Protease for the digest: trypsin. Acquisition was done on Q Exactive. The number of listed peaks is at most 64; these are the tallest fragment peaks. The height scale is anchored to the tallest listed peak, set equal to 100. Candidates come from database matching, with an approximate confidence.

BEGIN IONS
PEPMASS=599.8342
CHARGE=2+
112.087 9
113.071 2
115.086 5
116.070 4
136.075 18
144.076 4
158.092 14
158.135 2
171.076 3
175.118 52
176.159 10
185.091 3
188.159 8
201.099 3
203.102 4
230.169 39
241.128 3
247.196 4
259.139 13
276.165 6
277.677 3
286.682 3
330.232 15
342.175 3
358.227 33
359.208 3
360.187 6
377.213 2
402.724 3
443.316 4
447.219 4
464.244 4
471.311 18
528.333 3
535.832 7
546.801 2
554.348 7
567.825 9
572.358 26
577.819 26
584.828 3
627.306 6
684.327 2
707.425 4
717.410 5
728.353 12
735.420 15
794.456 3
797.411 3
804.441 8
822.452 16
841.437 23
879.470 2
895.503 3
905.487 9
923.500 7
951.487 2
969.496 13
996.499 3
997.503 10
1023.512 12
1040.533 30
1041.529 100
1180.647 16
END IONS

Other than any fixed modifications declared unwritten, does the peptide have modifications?
Yes. On the peptide: a TMT 6/10/11-plex tag on the N-terminus.

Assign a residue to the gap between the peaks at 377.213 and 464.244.
The gap equals 87.031 and corresponds to serine (S), which has a residue mass of 87.032.

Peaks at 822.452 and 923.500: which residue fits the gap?
Delta = 101.048; match: threonine (T) (residue mass 101.048).

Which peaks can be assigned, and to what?
175.12 -> y1; 230.17 -> whole tag; 358.23 -> b1; 572.36 -> b3; 841.44 -> y7; 136.08 -> imm. Y; 471.31 -> b2; 822.45 -> b5; 735.42 -> b4; 330.23 -> a1; 158.09 -> y1-NH3; 259.14 -> y2-NH3; 728.35 -> y6; 112.09 -> imm. R-NH3; 905.49 -> b6-H2O; 804.44 -> b5-H2O; 554.35 -> b3-H2O; 923.50 -> b6; 360.19 -> y3-NH3; 627.31 -> y5; 276.17 -> y2; 717.41 -> b4-H2O; 464.24 -> y4; 707.43 -> a4; 443.32 -> a2; 447.22 -> y4-NH3; 203.10 -> int(TT); 895.50 -> a6; 185.09 -> int(TT-H2O); 794.46 -> a5; 377.21 -> y3

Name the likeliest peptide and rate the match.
{"[TMT6plex]-QLTYSTTR": 0.99}